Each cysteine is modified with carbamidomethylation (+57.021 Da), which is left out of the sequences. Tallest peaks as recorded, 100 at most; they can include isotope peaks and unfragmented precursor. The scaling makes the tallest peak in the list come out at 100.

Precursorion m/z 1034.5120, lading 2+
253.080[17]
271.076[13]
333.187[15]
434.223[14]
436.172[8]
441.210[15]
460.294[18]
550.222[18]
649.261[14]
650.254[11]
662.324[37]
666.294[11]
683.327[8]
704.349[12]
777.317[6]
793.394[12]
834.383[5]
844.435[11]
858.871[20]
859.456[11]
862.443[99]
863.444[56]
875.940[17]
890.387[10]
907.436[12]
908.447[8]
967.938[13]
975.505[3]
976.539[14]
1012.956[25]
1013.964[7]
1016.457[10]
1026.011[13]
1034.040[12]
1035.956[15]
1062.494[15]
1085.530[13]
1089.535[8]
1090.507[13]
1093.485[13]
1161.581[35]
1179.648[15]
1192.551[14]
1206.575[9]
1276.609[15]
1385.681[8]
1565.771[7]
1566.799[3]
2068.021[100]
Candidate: SMVNAYQIDAISIGNGTASR
Confidence: strong, 90%
Formula: C86H142N26O31S
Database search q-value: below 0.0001
Species: Flavobacterium johnsoniae
Order taken from the database: S1-V3, N4-A5, Q7-I8, D9-A10, S12-I13, G14-T17, A18-R20
Ion assignments:
ion	m/z
y3	333.187
y7	662.324
y9	862.443
y10	975.505
y12	1161.581
y15	1565.771
y17(2+)	875.940
b6	666.294
b8	907.436
b10	1093.485
b11	1206.575
y9-18	844.435
y14-17	1385.681
b6-17	649.261
b7-17	777.317
b12-17	1276.609
p-17(2+)	1026.011
p	2068.021
y9 isotope	863.444
b8 isotope	908.447

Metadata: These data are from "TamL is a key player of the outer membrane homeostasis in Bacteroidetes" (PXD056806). Sample from Flavobacterium johnsoniae. Recorded for this sample: medium: CYE medium. The proteins were cleaved with trypsin. These spectra were measured on timsTOF Pro.